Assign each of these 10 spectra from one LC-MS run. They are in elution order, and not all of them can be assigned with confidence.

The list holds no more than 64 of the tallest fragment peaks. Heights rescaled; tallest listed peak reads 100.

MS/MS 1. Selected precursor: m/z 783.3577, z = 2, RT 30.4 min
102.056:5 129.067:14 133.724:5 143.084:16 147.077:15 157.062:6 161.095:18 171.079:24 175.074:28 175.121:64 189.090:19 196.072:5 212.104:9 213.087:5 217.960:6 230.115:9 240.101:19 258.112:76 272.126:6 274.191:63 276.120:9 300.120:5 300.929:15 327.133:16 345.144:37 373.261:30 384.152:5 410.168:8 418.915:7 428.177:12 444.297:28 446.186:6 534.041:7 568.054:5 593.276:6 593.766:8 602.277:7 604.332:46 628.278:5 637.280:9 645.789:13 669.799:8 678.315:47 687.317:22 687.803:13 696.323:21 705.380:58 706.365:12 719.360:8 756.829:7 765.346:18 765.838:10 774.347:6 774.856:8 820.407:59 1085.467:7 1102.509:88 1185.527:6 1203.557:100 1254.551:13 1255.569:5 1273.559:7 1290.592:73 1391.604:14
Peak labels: a2 (147.077), b2-H2O (157.062), internal-ST-CO (161.095), internal-ST-H2O (171.079), b2 (175.074), y1 (175.121), internal-ST (189.090), b3-H2O (258.112), y2 (274.191), b3 (276.120), b4-H2O (345.144), y3 (373.261), y4 (444.297), y11-H2O 2+ (593.276), y11-NH3 2+ (593.766), y11 2+ (602.277), y5 (604.332), y12-NH3 2+ (637.280), y13-H2O 2+ (687.317), y13-NH3 2+ (687.803), y13 2+ (696.323), y6 (705.380), precursor-H2O 2+ (774.347), precursor-H2O 2+ M+1 (774.856), y7 (820.407), y10 (1102.509), y11 (1203.557), y12-NH3 (1273.559), y12 (1290.592), b14 (1391.604)
Candidate: SSTSTD(-h2o)ANDTC(cam)AVVR [very likely, 85%]

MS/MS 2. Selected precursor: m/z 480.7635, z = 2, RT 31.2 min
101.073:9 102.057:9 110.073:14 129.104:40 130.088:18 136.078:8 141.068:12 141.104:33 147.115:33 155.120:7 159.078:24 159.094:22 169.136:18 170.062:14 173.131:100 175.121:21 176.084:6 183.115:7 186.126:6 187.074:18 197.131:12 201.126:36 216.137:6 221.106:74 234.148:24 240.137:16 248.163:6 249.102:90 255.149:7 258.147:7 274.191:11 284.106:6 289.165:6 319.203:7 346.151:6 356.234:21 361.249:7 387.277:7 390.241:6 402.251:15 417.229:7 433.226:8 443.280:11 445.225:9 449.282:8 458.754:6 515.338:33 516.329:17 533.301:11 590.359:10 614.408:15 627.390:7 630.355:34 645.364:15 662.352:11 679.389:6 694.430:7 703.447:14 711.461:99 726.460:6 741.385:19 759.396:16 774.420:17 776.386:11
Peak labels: Imm-E (102.057), y1-H2O (129.104), y1-NH3 (130.088), y1 (147.115), a2 (173.131), b2-H2O (183.115), b2 (201.126), y5-H2O 2+ (258.147), y3 (361.249), y5 (533.301), y6 (630.355), y7-H2O (741.385), y7 (759.396)
Candidate: TVEPGDTLK at M+1 [near certain, 99%]

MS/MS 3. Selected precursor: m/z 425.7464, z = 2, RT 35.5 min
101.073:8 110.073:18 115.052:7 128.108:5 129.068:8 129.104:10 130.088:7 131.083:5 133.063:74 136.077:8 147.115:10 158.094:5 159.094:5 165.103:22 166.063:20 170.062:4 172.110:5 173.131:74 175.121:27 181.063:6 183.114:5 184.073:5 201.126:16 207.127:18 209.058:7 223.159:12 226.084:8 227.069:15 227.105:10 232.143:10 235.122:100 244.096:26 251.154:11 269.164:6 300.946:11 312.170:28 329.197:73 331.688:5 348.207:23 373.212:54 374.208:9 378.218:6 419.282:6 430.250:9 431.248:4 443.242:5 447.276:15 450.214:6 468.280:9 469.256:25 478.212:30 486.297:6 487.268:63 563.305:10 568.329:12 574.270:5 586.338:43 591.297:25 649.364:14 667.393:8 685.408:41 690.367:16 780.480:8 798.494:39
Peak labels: y1-H2O (129.104), y1-NH3 (130.088), Imm-Y (136.077), y1 (147.115), a2 (173.131), b2-H2O (183.114), b2 (201.126), y3 (373.212), y4 (486.297), y5 (649.364)
Candidate: TVYLPEK at M+1 [toss-up, 60%]

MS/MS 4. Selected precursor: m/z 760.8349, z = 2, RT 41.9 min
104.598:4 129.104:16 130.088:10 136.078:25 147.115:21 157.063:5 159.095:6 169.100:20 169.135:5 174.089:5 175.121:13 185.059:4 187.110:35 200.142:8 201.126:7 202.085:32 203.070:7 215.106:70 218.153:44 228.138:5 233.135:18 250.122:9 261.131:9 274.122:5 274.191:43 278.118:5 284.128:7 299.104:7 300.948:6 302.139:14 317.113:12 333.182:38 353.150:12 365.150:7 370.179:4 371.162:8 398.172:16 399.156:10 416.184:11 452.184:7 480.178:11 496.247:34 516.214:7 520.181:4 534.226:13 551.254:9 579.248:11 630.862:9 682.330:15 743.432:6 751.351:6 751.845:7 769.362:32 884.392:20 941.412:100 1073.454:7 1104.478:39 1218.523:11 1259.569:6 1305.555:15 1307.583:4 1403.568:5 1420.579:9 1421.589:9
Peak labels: y1-H2O (129.104), y1-NH3 (130.088), Imm-Y (136.078), y1 (147.115), Imm-W (159.095), internal-SN-CO (174.089), internal-DS-H2O (185.059), a2 (187.110), y2-H2O (200.142), y2-NH3 (201.126), internal-SN (202.085), internal-DS (203.070), b2 (215.106), y2 (218.153), internal-NY-CO (250.122), internal-SW (274.122), internal-NY (278.118), b3-H2O (284.128), internal-DSN-H2O (299.104), b3 (302.139), internal-DSN (317.113), y3 (333.182), internal-SNY (365.150), b4-H2O (398.172), b4-NH3 (399.156), b4 (416.184), internal-DSNY (480.178), y4 (496.247), a5 (551.254), b5 (579.248), y5 (682.330), y6-H2O (751.351), y6 (769.362), y7 (884.392), y8 (941.412), y9 (1104.478), y10 (1218.523), y11 (1305.555), y12-NH3 (1403.568), y12 (1420.579), y12 M+1 (1421.589)
Candidate: VDSNYGDSWYDAK at M+1 [near certain, 99%]

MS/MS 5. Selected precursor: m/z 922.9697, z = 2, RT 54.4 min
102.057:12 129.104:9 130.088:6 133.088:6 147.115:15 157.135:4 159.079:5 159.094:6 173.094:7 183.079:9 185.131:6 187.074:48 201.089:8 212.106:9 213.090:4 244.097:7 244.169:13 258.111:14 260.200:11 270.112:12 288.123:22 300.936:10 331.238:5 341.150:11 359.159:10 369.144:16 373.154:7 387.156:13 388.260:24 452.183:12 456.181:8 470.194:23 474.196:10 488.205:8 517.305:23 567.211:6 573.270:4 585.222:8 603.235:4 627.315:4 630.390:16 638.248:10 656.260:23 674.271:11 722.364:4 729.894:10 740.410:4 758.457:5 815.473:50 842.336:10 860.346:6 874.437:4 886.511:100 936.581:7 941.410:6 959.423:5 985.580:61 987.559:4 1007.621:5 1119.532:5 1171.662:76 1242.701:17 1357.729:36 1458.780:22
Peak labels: a1 (102.057), y1-H2O (129.104), y1-NH3 (130.088), y1 (147.115), internal-AL-CO (157.135), internal-GE-CO (159.079), Imm-W (159.094), a2 (173.094), b2-H2O (183.079), internal-AL (185.131), internal-GE (187.074), b2 (201.089), b3 (258.111), y2 (260.200), internal-GET-H2O (270.112), internal-GET (288.123), y3 (331.238), a4 (359.159), b4-H2O (369.144), internal-N(deam)AW (373.154), b4 (387.156), y4 (388.260), b5-H2O (470.194), b5 (488.205), y5 (517.305), b6-H2O (585.222), b6 (603.235), y6 (630.390), b7-H2O (656.260), b7 (674.271), y14 2+ (729.894), y7 (758.457), y8 (815.473), b8-H2O (842.336), b8 (860.346), y9 (886.511), b9-H2O (941.410), b9 (959.423), y10 (985.580), y11 (1171.662), y12 (1242.701), y13 (1357.729), y14 (1458.780)
Candidate: EAGETN(deam)AWVAGQIEGALK [near certain, 99%]

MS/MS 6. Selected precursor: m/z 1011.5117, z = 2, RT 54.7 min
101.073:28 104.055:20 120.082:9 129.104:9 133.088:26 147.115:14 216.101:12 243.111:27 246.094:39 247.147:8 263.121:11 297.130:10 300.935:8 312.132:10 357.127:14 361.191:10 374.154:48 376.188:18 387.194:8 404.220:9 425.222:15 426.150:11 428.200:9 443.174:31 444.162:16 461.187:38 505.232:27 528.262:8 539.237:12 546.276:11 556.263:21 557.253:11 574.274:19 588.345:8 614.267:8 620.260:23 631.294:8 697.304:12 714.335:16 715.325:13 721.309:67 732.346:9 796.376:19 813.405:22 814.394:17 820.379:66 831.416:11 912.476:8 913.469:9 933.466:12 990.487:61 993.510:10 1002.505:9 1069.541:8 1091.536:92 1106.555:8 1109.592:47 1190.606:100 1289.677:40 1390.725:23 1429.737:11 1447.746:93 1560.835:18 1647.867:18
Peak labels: Imm-Q (101.073), Imm-M (104.055), y1-H2O (129.104), y1 (147.115), internal-QS (216.101), internal-NQ (243.111), b2 (246.094), b3-NH3 (357.127), b3 (374.154), y3 (376.188), b4-H2O (443.174), b4-NH3 (444.162), b4 (461.187), y4 (505.232), y10 2+ (546.276), b5-H2O (556.263), b5 (574.274), b6-NH3 (614.267), y5 (620.260), b6 (631.294), b7-H2O (714.335), b7-NH3 (715.325), y6 (721.309), b7 (732.346), b8-H2O (813.405), b8-NH3 (814.394), y7 (820.379), b8 (831.416), b9-H2O (912.476), y8 (933.466), y9 (990.487), precursor-NH3 2+ (1002.505), y10 (1091.536), y11 (1190.606), y12 (1289.677), y13 (1390.725), y14-H2O (1429.737), y14 (1447.746), y15 (1560.835), y16 (1647.867)
Candidate: MNQSLGTVVTGIVTDENDK at M+1 [very likely, 95%]

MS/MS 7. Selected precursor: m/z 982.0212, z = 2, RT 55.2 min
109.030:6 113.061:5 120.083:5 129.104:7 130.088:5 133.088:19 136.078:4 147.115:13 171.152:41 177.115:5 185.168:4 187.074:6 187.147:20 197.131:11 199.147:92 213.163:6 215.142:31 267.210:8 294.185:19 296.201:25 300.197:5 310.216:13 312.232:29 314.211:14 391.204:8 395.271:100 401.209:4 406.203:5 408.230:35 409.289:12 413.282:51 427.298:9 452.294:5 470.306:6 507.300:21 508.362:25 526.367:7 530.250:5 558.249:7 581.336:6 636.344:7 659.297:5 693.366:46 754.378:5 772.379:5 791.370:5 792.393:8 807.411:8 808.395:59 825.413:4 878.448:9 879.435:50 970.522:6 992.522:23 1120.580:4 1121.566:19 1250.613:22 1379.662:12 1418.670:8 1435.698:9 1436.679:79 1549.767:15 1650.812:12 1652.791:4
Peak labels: Imm-F (120.083), y1-H2O (129.104), y1-NH3 (130.088), y1 (147.115), a2 (171.152), internal-VI-CO (185.168), internal-GE (187.074), internal-IT-CO (187.147), internal-IT-H2O (197.131), b2 (199.147), internal-VI (213.163), internal-IT (215.142), y2 (294.185), internal-VIT-H2O (296.201), b3 (312.232), internal-VIT (314.211), y3-NH3 (391.204), b4-H2O (395.271), internal-TIGE (401.209), y3 (408.230), b4 (413.282), internal-VITI (427.298), y4 (507.300), b5-H2O (508.362), b5 (526.367), y5 (636.344), y6 (693.366), y7-NH3 (791.370), y7 (808.395), y8 (879.435), b9 (970.522), y9 (992.522), y10 (1121.566), y11 (1250.613), y12 (1379.662), y13-H2O (1418.670), y13 (1436.679), y14 (1549.767), y15 (1650.812)
Candidate: VVITIGEEELAN(deam)GEVNFK at M+1 [very likely, 90%]

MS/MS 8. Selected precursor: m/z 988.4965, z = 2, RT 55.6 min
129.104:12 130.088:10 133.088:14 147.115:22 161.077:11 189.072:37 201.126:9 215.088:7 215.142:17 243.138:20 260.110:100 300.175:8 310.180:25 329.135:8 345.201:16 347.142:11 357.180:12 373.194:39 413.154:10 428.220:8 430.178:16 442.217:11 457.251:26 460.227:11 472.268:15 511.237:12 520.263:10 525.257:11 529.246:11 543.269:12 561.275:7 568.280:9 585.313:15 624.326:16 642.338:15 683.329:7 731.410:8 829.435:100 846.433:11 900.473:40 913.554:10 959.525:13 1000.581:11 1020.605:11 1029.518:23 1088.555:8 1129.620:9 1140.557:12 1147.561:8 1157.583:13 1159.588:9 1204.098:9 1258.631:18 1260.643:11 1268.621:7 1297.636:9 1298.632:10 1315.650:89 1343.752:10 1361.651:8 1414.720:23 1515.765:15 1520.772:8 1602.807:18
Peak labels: y1-H2O (129.104), y1-NH3 (130.088), y1 (147.115), a2 (161.077), b2 (189.072), internal-LS (201.126), b3 (260.110), y2 (310.180), a4 (345.201), b4 (373.194), b5-H2O (442.217), y3 (457.251), b5 (460.227), internal-PFQF (520.263), b6-H2O (543.269), b6 (561.275), y4-NH3 (568.280), y4 (585.313), b7-H2O (642.338), internal-PFQFY (683.329), y6 (829.435), y7 (900.473), y8 (1029.518), y9-NH3 (1140.557), y9 (1157.583), y10 (1258.631), y11-H2O (1297.636), y11-NH3 (1298.632), y11 (1315.650), y12 (1414.720), y13 (1515.765), y14 (1602.807)
Candidate: GMALSTVGTQEAPFQFYK at M+1 [near certain, 99%]

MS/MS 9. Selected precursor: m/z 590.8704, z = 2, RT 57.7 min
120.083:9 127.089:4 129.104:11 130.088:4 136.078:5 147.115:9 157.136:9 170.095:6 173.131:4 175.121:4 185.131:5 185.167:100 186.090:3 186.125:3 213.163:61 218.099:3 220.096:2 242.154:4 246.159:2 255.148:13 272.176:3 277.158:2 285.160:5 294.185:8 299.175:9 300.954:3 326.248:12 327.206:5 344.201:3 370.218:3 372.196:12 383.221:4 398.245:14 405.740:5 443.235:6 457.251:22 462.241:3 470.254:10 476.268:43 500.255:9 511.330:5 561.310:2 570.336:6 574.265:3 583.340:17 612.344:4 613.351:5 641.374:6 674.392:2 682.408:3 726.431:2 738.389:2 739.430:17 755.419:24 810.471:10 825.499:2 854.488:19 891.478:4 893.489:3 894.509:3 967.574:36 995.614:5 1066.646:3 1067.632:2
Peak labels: y1-H2O (129.104), y1-NH3 (130.088), y1 (147.115), a2 (185.167), b2 (213.163), internal-QL (242.154), b3 (326.248), y7 (854.488), y8 (967.574)
Candidate: VLIEQLIHSK at M+1 [long shot, 25%]

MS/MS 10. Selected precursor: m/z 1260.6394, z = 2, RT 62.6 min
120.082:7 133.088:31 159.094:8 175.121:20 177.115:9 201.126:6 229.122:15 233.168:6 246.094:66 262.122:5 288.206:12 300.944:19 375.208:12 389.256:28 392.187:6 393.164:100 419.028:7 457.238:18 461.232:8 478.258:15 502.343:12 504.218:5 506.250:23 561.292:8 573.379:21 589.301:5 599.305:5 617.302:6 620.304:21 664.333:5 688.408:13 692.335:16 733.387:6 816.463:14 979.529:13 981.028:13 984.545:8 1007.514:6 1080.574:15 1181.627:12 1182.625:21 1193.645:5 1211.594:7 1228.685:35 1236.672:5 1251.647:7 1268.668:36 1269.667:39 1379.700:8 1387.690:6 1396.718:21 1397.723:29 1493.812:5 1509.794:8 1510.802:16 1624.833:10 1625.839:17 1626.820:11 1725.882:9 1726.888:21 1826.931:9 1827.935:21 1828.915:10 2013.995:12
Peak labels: Imm-F (120.082), Imm-W (159.094), y1 (175.121), internal-DL-CO (201.126), internal-DL (229.122), b2 (246.094), internal-NF (262.122), y2 (288.206), internal-NFI (375.208), y3 (389.256), b3 (393.164), a4 (478.258), y4 (502.343), internal-WTTD (504.218), b4 (506.250), internal-NFIW (561.292), y5 (573.379), a5 (664.333), y6 (688.408), b5 (692.335), y7 (816.463), y8 (979.529), y9 (1080.574), y10 (1181.627), y10 M+1 (1182.625), y11-NH3 (1251.647), y11 (1268.668), y11 M+1 (1269.667), y12-NH3 (1379.700), y12 (1396.718), y12 M+1 (1397.723), y13 (1509.794), y13 M+1 (1510.802), y14 (1624.833), y14 M+1 (1625.839), y15 (1725.882), y15 M+1 (1726.888), y16 (1826.931), y16 M+1 (1827.935)
Candidate: MNFIWTTDLQSTTYQDALTIR at M+2 [very likely, 90%]; or MNFIWTTDLQ(deam)STTYQDALTIR at M+1 [long shot, 10%]
Deamidation and a 13C precursor both add about 1 Da.

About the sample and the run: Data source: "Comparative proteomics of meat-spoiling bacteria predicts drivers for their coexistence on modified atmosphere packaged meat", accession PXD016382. Sample conditions: material: bacterial cells; medium: meat simulation medium; time: exponential growth phase. Proteins were proteolysed with trypsin. Acquired on Q Exactive HF-X with HCD.